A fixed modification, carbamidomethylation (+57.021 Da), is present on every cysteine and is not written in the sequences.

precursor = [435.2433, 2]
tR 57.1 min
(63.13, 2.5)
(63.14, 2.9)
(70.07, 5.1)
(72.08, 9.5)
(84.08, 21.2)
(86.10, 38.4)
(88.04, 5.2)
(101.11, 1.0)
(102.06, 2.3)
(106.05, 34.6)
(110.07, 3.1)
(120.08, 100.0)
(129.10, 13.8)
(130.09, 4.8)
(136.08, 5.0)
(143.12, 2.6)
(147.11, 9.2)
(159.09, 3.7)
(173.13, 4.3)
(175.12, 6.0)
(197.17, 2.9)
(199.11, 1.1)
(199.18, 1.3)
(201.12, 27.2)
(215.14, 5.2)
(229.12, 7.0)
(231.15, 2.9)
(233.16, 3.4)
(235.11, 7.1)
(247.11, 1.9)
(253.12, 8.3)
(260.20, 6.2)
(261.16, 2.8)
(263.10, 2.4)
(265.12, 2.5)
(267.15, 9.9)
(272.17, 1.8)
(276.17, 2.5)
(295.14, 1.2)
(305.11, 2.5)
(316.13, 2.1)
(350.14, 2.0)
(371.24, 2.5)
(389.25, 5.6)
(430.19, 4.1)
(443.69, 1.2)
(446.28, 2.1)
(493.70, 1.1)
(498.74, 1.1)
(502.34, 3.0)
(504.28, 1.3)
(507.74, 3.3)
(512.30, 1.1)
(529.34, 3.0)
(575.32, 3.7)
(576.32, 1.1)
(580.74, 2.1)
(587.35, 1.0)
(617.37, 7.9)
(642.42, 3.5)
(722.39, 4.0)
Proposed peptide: KFILDFS
Conf.: 98%
Alternative assignments: none in contention
PTMs: none; Monoisotopic mass: 868.4695 Da; Precursor error: +3.0 ppm; Matched intensity: 65%; Cleavages seen: 5 of 6; Protein match: Enoyl-[acyl-carrier-protein] reductase, mitochondrial (PSYICH_LOCUS9753, A0A9P0CZT5); Protein positions: 356-362; Residues whose order the peaks leave open: K1-F2
Assigned peaks:
m/z 106.05: y1+
m/z 253.12: y2+
m/z 276.17: b2+
m/z 389.25: b3+
m/z 502.34: b4+
m/z 617.37: b5+
m/z 88.04: y1-H2O+
m/z 235.11: y2-H2O+
m/z 350.14: y3-H2O+
m/z 371.24: b3-H2O+
m/z 101.11: a1+
m/z 201.12: internal-LD-CO
m/z 229.12: internal-LD
m/z 233.16: internal-FI-CO
m/z 261.16: internal-FI
m/z 263.10: internal-DF
m/z 84.08: imm. K-NH3
m/z 86.10: imm. L/I
m/z 120.08: imm. F

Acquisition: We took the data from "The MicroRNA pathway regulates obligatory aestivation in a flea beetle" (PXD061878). Material from Psylliodes chrysocephalus was analysed. Conditions of this sample: material: whole body, adult females (pool of 4). The digest was prepared with trypsin. The instrument was Q Exactive, and the fragmentation method was HCD.